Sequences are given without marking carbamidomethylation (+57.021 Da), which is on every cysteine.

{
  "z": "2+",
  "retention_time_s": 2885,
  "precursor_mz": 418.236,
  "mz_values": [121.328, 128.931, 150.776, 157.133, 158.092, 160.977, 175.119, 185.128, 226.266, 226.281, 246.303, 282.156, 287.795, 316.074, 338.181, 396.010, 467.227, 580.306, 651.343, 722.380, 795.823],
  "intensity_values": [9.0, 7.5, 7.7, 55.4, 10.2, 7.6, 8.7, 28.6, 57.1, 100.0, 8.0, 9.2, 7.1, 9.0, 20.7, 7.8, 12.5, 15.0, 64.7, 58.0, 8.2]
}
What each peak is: 175.12 -> y(1) +R, 338.18 -> y(2) +Y, 467.23 -> y(3) +E, 580.31 -> y(4) +L, 651.34 -> y(5) +A, 722.38 -> y(6) +A, 185.13 -> b(2) +LA, 158.09 -> y(1)-NH3, 157.13 -> a(2)
Rank 1: LAALEYR
Confidence: 99%
Mods: none
Elemental formula: C38H62N10O11
Theoretical neutral mass: 834.4600 Da
Backbone bonds with an ion: 6 of 6
Source protein: Golgi apparatus protein 1 (CHLRE_01g005050v5, A8JFZ2)
Position in protein: 593-599
Taxon: Chlamydomonas reinhardtii
Measured neutral mass: 834.457 Da
Residues the ladder does not order: none

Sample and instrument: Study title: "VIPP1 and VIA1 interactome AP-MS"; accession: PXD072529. Species listed for the study: Synechocystis sp. PCC 6803 and Chlamydomonas reinhardtii. The sample: extract: co-immunoprecipitation eluate, in-gel trypsin digest. Proteolysis was carried out with trypsin. Peptides were fragmented with HCD.